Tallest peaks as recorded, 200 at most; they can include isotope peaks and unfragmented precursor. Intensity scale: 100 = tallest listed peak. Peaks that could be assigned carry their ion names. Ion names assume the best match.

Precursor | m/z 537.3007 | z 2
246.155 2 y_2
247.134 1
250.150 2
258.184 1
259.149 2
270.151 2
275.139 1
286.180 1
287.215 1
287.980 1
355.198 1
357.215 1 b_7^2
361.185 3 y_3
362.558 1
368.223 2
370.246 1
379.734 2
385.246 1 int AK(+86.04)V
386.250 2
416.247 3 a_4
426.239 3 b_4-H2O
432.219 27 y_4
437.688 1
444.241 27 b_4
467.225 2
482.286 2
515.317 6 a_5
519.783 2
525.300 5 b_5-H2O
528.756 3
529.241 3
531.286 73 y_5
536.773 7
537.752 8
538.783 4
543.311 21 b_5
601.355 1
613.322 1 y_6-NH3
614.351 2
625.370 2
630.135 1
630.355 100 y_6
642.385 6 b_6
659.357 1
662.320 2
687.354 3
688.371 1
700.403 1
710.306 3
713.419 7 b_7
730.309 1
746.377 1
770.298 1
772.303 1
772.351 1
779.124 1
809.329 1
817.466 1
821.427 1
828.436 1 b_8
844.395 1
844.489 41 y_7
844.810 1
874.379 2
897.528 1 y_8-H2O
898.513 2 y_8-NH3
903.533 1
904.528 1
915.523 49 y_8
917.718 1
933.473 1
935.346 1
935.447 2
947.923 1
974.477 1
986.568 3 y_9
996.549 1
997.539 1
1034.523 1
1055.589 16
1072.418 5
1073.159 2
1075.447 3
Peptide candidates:
1. SAAK(+86.04)VVADAR | fairly high, 90%
Monoisotopic mass: 1072.5877 Da
Intensity explained: 76%
Bonds covered: 8 of 9
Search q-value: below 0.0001
From protein: Dihydropyrimidinase (Dpys, Q9EQF5)
Position in protein: 253-262

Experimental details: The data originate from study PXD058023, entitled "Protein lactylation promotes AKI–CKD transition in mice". The sample originates from Mus musculus. The sample: material: kidney. Proteins were digested with trypsin. For these measurements the instrument was timsTOF Pro. Multiply charged fragments may be listed at their singly charged m/z, since the data were charge-deconvoluted.